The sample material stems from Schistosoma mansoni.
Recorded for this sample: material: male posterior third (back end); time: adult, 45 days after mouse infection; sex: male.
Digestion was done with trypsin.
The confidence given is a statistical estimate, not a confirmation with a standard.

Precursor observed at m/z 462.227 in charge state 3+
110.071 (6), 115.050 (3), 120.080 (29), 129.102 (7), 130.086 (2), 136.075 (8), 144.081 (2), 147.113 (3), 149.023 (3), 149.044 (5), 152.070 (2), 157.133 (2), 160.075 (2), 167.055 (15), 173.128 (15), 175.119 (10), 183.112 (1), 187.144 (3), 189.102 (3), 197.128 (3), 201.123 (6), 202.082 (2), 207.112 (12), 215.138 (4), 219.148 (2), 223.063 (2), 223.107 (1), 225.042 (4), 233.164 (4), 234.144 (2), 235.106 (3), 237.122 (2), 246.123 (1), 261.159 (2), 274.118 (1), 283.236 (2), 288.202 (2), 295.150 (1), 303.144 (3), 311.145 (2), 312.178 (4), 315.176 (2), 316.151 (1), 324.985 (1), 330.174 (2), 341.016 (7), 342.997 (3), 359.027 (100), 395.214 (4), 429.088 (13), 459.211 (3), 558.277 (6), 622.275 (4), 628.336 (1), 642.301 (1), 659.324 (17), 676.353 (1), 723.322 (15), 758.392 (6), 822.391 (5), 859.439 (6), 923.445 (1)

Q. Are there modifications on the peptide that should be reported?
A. Modified: yes (oxidation on M10).

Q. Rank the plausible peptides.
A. GGSFLTVTYM(+15.99)HR - 0.99

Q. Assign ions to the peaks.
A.
* 110.07 = imm(H)
* 115.05 = b2
* 120.08 = imm(F)
* 136.08 = imm(Y)
* 175.12 = y1
* 202.08 = b3
* 295.15 = y2-NH3
* 312.18 = y2
* 395.21 = y3-CH4SO
* 459.21 = y3
* 558.28 = y4-CH4SO
* 622.28 = y4
* 659.32 = y5-CH4SO
* 723.32 = y5
* 758.39 = y6-CH4SO
* 822.39 = y6
* 859.44 = y7-CH4SO
* 923.45 = y7